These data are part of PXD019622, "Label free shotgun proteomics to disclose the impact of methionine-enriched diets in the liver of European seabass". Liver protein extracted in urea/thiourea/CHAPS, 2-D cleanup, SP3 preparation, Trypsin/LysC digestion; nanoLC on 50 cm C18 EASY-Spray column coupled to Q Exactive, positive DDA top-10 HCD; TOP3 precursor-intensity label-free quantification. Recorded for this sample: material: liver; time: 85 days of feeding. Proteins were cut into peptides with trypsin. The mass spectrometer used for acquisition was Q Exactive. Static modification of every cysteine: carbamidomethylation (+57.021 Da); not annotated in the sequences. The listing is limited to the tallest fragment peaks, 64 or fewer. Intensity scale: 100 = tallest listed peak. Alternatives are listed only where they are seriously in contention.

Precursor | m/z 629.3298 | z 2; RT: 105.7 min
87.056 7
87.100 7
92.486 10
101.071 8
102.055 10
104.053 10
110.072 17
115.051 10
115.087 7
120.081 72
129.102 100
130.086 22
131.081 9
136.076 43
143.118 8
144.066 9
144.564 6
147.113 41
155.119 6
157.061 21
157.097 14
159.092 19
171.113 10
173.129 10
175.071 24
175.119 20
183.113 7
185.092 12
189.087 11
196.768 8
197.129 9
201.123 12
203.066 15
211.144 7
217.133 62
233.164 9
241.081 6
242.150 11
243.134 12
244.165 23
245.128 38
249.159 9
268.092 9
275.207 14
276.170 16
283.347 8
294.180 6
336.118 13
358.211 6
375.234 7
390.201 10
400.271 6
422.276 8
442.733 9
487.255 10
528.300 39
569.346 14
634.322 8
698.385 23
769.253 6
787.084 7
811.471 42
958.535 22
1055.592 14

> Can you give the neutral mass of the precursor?
1256.645 Da, obtained as 2 × (m/z − 1.00728).

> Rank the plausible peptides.
SDPFLEFFKK - 0.99

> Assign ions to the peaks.
147.113 → y1
275.207 → y2
422.276 → y3
569.346 → y4
698.385 → y5
811.471 → y6
958.535 → y7
1055.592 → y8
528.300 → y8^2
203.066 → b2
129.102 → y1-H2O
130.086 → y1-NH3
175.071 → a2
358.211 → PFL internal
390.201 → FLE internal
487.255 → PFLE internal
634.322 → PFLEF internal
102.055 → Imm-E
120.081 → Imm-F

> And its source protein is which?
Cpne1 protein (CPNE1, E6ZGF6), residues 30 to 39.

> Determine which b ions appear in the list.
b2.

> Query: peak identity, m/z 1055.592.
mz=1055.592; ion=y8; description=the last 8 residues (PFLEFFKK), charge 1+